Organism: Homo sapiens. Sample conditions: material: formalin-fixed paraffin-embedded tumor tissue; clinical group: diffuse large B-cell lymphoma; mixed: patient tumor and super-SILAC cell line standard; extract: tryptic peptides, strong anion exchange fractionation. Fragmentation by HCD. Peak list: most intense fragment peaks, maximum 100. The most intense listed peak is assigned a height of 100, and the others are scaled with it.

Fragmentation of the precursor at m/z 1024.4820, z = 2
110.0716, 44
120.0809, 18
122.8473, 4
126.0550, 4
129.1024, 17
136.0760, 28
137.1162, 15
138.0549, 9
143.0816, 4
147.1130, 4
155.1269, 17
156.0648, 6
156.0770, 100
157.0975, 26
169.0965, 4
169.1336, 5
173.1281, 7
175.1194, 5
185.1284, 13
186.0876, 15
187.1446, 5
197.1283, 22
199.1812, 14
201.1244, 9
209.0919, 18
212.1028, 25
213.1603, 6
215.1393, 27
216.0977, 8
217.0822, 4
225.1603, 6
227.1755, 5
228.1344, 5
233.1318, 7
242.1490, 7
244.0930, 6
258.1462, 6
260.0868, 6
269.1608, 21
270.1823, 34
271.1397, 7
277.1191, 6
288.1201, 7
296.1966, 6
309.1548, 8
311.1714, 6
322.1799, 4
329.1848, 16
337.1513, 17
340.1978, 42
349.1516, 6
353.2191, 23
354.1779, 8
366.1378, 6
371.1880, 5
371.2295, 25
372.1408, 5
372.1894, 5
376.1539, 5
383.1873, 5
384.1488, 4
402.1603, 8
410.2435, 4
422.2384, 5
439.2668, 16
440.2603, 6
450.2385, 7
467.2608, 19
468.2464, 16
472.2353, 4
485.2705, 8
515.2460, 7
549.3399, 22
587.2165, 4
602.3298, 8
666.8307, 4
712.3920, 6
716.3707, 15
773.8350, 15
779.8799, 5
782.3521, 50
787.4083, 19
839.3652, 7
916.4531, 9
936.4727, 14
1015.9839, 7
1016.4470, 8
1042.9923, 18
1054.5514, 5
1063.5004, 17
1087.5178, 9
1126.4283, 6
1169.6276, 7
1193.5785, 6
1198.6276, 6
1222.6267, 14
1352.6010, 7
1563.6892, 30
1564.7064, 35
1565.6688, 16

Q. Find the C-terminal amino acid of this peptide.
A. That is histidine (H).

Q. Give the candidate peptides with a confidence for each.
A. GVLTNPNC[+57.0215]EFEANYVAIH
Match confidence: very strong
Runners-up: -

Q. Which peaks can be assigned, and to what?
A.
  156.0770 y1+
  269.1608 y2+
  340.1978 y3+
  439.2668 y4+
  602.3298 y5+
  716.3707 y6+
  787.4083 y7+
  916.4531 y8+
  1352.6010 y11+
  1563.6892 y13+
  782.3521 y13++
  839.3652 y14++
  157.0975 b2+
  270.1823 b3+
  371.2295 b4+
  485.2705 b5+
  773.8350 y13-NH3++
  353.2191 b4-H2O+
  467.2608 b5-H2O+
  468.2464 b5-NH3+
  129.1024 a2+
  185.1284 internal-AI
  186.0876 internal-AN
  187.1446 internal-LT-CO
  197.1283 internal-LT-H2O
  212.1028 internal-NP
  213.1603 internal-VL
  215.1393 internal-LT
  216.0977 internal-TN
  277.1191 internal-EF
  311.1714 internal-LTN-H2O
  329.1848 internal-LTN
  349.1516 internal-ANY
  110.0716 Imm-H
  120.0809 Imm-F
  136.0760 Imm-Y

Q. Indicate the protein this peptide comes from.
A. Protein O-GlcNAcase (OGA, O60502), residues 309 to 326.